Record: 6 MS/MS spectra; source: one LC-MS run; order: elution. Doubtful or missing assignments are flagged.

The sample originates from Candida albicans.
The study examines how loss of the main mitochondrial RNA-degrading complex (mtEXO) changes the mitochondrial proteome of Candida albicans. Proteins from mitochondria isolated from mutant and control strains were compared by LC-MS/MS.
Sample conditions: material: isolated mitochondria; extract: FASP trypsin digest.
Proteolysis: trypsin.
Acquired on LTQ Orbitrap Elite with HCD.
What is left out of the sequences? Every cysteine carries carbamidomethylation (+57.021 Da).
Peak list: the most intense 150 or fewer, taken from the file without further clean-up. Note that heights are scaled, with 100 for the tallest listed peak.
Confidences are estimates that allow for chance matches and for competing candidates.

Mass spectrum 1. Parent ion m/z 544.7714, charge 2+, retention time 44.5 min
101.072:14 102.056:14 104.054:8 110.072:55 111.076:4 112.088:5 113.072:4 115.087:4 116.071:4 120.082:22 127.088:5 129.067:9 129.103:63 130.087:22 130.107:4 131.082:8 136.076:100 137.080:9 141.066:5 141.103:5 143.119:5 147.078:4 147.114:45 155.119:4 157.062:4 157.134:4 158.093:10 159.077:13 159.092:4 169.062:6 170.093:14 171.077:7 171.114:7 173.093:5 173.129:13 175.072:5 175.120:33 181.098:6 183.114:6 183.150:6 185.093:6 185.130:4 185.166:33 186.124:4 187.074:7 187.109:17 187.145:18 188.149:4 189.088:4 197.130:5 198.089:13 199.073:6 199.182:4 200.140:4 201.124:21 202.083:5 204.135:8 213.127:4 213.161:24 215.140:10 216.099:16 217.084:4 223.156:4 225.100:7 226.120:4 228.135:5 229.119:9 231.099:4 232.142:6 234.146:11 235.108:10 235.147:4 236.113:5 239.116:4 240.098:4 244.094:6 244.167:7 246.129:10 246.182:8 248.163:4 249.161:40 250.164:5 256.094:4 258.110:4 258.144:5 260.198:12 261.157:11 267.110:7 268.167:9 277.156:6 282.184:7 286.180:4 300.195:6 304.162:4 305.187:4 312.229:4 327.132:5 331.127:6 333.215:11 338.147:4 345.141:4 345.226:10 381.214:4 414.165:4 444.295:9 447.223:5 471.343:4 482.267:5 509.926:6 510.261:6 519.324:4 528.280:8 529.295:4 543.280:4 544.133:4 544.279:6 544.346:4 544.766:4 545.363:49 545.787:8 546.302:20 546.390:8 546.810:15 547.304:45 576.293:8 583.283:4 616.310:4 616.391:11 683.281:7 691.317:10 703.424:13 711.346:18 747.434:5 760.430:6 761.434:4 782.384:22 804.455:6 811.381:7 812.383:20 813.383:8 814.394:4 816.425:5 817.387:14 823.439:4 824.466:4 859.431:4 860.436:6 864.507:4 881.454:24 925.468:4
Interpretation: YLSNETFSK, leaning
Peak assignments: 147.114 (y1), 234.146 (y2), 381.214 (y3), 482.267 (y4), 812.383 (y7), 925.468 (y8), 277.156 (b2), 129.103 (y1-H2O), 130.087 (y1-NH3), 249.161 (a2), 544.766 (prec²⁺), 327.132 (int(NET-H2O)), 331.127 (int(SNE)), 345.141 (int(NET)), 102.056 (imm E), 120.082 (imm F), 136.076 (imm Y), 130.107 (y1-H2O M+1), 137.080 (imm Y M+1), 235.147 (y2 M+1), 250.164 (a2 M+1), 813.383 (y7 M+1), 814.394 (y7 M+2)

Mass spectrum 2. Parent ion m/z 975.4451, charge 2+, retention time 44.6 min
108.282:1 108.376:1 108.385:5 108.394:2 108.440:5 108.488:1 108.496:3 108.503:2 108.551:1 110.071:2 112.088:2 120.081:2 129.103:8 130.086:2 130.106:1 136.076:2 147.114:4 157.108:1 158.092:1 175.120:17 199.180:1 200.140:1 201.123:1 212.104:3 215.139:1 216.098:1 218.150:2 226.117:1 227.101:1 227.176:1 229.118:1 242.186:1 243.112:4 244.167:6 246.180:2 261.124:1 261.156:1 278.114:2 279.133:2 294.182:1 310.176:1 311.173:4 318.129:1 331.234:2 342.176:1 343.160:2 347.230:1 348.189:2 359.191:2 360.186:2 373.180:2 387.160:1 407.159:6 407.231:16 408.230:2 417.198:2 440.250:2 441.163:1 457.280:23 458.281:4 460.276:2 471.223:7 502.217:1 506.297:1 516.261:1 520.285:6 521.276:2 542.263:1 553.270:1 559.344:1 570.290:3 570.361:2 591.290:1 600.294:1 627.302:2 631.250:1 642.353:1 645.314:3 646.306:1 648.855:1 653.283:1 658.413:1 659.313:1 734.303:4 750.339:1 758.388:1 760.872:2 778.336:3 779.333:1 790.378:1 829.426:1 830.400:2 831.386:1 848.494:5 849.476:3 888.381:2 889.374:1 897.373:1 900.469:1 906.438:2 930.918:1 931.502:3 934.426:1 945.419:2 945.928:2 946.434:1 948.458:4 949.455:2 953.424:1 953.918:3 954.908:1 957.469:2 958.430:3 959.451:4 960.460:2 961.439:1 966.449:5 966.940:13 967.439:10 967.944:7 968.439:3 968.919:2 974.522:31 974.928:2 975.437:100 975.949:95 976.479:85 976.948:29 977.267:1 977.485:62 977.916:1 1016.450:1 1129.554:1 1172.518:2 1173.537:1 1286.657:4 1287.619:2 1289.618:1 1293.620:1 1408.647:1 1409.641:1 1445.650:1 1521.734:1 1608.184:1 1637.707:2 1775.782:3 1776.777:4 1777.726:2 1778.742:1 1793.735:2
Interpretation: RSEEFEGVHTCTLNDR, fairly confident
Molecular formula: C79H124N26O30S
Calculated mass: 1948.8697 Da
Matched intensity: 25%
Peak assignments: 175.120 (y1), 1016.450 (y8), 1793.735 (y15), 897.373 (y15²⁺), 373.180 (b3), 502.217 (b4), 778.336 (b6), 934.426 (b8), 1172.518 (b10), 1775.782 (b15), 888.381 (b15²⁺), 157.108 (y1-H2O), 158.092 (y1-NH3), 387.160 (y3-NH3), 750.339 (a6), 966.449 (prec-H2O²⁺), 966.940 (prec-NH3²⁺), 975.437 (prec²⁺), 110.071 (imm H), 112.088 (imm R-NH3), 120.081 (imm F), 779.333 (b6 M+1), 967.439 (prec-NH3²⁺ M+1), 967.944 (prec-NH3²⁺ M+2), 968.439 (prec-NH3²⁺ M+3), 1776.777 (b15 M+1)

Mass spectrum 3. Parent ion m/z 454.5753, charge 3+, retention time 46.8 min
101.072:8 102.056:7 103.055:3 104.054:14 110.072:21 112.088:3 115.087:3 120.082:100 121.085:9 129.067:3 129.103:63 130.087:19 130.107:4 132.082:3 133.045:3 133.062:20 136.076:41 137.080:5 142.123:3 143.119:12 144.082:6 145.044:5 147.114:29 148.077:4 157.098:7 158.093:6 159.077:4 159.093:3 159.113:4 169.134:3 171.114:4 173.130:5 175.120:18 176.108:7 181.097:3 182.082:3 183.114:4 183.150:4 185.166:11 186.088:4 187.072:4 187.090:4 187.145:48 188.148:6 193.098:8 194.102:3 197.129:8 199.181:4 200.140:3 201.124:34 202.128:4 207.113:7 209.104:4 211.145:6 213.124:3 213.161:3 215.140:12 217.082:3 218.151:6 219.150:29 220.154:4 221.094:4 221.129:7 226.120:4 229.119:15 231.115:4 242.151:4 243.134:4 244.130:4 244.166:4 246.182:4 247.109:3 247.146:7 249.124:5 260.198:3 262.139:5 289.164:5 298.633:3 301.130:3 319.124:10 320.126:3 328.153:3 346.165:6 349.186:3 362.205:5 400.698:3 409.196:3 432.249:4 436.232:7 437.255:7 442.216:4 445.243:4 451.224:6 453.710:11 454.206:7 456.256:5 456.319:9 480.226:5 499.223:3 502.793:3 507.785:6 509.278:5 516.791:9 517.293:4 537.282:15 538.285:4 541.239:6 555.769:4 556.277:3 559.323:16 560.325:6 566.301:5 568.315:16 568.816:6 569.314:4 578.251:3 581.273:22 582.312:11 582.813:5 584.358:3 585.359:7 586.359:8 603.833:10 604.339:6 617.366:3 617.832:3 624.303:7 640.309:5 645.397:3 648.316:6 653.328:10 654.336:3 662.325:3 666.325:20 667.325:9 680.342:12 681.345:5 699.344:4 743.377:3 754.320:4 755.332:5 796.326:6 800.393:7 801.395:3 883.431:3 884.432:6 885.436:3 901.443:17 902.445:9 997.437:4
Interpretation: VFTITGSSHAVDK, confident
Molecular formula: C60H96N16O20
Calculated mass: 1360.6987 Da
Matched intensity: 29%
Peak assignments: 147.114 (y1), 262.139 (y2), 432.249 (y4), 743.377 (y7), 800.393 (y8), 400.698 (y8²⁺), 901.443 (y9), 451.224 (y9²⁺), 247.146 (b2), 129.103 (y1-H2O), 130.087 (y1-NH3), 244.130 (y2-H2O), 883.431 (y9-H2O), 442.216 (y9-H2O²⁺), 219.150 (a2), 110.072 (imm H), 120.082 (imm F), 121.085 (imm F M+1), 130.107 (y1-H2O M+1), 220.154 (a2 M+1), 801.395 (y8 M+1), 902.445 (y9 M+1)

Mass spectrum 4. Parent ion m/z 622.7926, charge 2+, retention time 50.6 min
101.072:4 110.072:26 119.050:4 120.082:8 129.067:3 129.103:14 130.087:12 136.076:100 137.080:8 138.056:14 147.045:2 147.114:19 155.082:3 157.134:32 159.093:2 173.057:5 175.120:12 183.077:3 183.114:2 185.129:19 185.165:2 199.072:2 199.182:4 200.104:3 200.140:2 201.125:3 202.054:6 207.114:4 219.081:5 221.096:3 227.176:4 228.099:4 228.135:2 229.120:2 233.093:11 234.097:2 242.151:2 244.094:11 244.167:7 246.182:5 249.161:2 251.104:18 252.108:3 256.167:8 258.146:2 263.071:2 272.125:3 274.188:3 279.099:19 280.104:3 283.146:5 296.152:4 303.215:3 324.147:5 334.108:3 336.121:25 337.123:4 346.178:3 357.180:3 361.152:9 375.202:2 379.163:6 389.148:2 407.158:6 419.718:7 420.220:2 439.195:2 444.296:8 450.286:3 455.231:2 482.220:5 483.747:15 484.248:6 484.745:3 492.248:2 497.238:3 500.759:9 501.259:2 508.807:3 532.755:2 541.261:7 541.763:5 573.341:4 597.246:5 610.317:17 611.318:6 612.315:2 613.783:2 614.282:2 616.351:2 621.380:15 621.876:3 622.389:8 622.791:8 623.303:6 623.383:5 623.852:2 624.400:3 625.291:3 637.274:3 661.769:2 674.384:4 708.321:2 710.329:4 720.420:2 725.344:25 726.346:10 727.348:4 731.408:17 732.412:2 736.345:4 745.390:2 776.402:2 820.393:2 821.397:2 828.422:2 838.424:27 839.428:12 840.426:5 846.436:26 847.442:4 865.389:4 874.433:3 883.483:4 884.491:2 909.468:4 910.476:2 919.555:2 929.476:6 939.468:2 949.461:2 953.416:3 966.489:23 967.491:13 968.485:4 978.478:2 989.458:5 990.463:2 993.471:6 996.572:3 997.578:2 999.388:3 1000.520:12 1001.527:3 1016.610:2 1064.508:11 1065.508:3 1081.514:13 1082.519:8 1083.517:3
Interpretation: YDGALDCFRK, confident
Molecular formula: C54H81N15O17S
Calculated mass: 1243.5656 Da
Matched intensity: 56%
Peak assignments: 147.114 (y1), 303.215 (y2), 450.286 (y3), 610.317 (y4), 725.344 (y5), 838.424 (y6), 419.718 (y6²⁺), 909.468 (y7), 966.489 (y8), 483.747 (y8²⁺), 1081.514 (y9), 541.261 (y9²⁺), 279.099 (b2), 336.121 (b3), 407.158 (b4), 129.103 (y1-H2O), 130.087 (y1-NH3), 708.321 (y5-NH3), 821.397 (y6-NH3), 949.461 (y8-NH3), 389.148 (b4-H2O), 251.104 (a2), 379.163 (a4), 613.783 (prec-H2O²⁺), 622.791 (prec²⁺), 101.072 (int(GA-CO)), 129.067 (int(GA)), 157.134 (int(AL-CO)), 173.057 (int(DG)), 185.129 (int(AL)), 201.125 (int(LD-CO)), 229.120 (int(LD)), 242.151 (int(GAL)), 244.094 (int(DGA)), 357.180 (int(DGAL)), 120.082 (imm F), 136.076 (imm Y), 137.080 (imm Y M+1), 252.108 (a2 M+1), 280.104 (b2 M+1), 337.123 (b3 M+1), 420.220 (y6²⁺ M+1), 484.248 (y8²⁺ M+1), 541.763 (y9²⁺ M+1), 611.318 (y4 M+1), 614.282 (prec-H2O²⁺ M+1), 726.346 (y5 M+1), 727.348 (y5 M+2), 839.428 (y6 M+1), 840.426 (y6 M+2), 910.476 (y7 M+1), 967.491 (y8 M+1), 1082.519 (y9 M+1), 1083.517 (y9 M+2)

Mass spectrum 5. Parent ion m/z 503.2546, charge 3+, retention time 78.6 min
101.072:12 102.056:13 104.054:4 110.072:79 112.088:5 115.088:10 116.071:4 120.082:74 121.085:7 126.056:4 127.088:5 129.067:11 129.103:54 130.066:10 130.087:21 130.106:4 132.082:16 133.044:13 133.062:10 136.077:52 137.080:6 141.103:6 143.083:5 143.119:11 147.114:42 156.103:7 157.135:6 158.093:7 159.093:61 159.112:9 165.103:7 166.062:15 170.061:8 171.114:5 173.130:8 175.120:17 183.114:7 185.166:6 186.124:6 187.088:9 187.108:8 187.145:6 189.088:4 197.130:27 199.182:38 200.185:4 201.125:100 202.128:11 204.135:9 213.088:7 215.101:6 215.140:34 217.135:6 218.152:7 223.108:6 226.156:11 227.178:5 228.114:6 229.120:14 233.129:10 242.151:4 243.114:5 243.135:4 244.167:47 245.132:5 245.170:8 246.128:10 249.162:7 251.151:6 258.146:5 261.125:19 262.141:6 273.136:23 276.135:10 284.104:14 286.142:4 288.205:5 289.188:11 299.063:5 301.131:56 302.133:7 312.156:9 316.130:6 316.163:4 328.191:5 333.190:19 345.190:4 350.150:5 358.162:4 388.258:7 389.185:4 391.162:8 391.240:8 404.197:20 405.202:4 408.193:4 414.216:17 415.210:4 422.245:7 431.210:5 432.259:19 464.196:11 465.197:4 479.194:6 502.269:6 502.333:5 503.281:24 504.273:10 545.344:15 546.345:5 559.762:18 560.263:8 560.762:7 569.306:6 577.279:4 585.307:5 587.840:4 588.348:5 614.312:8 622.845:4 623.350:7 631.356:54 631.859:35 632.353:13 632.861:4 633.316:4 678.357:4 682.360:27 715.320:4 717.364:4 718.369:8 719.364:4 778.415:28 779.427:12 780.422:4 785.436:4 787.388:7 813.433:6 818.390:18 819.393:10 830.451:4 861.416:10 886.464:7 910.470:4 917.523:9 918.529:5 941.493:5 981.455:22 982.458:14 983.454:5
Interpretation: LLYHYWEVCPK, fairly confident
Molecular formula: C73H102N16O17S
Calculated mass: 1506.7330 Da
Matched intensity: 33%
Peak assignments: 147.114 (y1), 244.167 (y2), 404.197 (y3), 818.390 (y6), 981.455 (y7), 559.762 (y8²⁺), 227.178 (b2), 129.103 (y1-H2O), 130.087 (y1-NH3), 226.156 (y2-H2O), 199.182 (a2), 414.216 (int(LYH)), 464.196 (int(YHY)), 479.194 (int(YWE)), 577.279 (int(LYHY)), 102.056 (imm E), 110.072 (imm H), 133.044 (imm C(cam)), 136.077 (imm Y), 159.093 (imm W), 130.106 (y1-H2O M+1), 137.080 (imm Y M+1), 200.185 (a2 M+1), 245.170 (y2 M+1), 405.202 (y3 M+1), 465.197 (int(YHY) M+1), 560.263 (y8²⁺ M+1), 560.762 (y8²⁺ M+2), 819.393 (y6 M+1), 982.458 (y7 M+1), 983.454 (y7 M+2)

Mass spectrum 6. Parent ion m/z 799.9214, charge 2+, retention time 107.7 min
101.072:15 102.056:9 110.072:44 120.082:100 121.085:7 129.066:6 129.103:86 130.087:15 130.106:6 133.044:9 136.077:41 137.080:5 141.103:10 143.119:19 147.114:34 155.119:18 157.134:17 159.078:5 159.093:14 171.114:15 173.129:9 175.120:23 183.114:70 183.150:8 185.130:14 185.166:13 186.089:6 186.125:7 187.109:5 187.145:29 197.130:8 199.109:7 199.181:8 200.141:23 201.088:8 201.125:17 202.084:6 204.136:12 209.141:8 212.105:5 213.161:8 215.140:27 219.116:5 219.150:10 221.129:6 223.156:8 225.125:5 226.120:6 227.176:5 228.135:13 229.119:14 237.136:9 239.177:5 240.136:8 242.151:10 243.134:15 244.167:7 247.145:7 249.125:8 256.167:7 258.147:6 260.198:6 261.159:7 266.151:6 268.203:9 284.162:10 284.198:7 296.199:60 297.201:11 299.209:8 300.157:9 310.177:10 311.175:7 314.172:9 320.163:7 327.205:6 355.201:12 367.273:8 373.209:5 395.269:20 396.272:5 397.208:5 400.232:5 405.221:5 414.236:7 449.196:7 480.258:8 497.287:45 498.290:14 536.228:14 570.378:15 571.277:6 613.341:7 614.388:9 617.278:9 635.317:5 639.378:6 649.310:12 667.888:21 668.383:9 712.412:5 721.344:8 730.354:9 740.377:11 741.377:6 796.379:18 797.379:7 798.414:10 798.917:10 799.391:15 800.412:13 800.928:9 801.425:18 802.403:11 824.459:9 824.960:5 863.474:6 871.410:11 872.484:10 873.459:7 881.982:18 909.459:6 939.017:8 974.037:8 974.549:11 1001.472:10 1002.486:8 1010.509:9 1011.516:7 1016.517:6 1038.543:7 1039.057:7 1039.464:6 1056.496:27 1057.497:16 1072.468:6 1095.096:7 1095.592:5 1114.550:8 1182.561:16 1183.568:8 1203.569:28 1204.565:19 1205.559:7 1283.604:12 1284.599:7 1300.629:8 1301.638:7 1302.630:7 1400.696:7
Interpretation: AKVDAIEAAICFYK, confident
Molecular formula: C73H115N17O21S
Calculated mass: 1597.8174 Da
Matched intensity: 29%
Peak assignments: 147.114 (y1), 310.177 (y2), 617.278 (y4), 730.354 (y5), 1001.472 (y8), 1114.550 (y9), 1300.629 (y11), 200.141 (b2), 299.209 (b3), 414.236 (b4), 129.103 (y1-H2O), 130.087 (y1-NH3), 1283.604 (y11-NH3), 183.114 (b2-NH3), 397.208 (b4-NH3), 355.201 (b7-H2O²⁺), 256.167 (int(AAI)), 300.157 (int(DAI)), 314.172 (int(AIE)), 102.056 (imm E), 120.082 (imm F), 133.044 (imm C(cam)), 136.077 (imm Y), 121.085 (imm F M+1), 130.106 (y1-H2O M+1), 137.080 (imm Y M+1), 1284.599 (y11-NH3 M+1), 1301.638 (y11 M+1), 1302.630 (y11 M+2)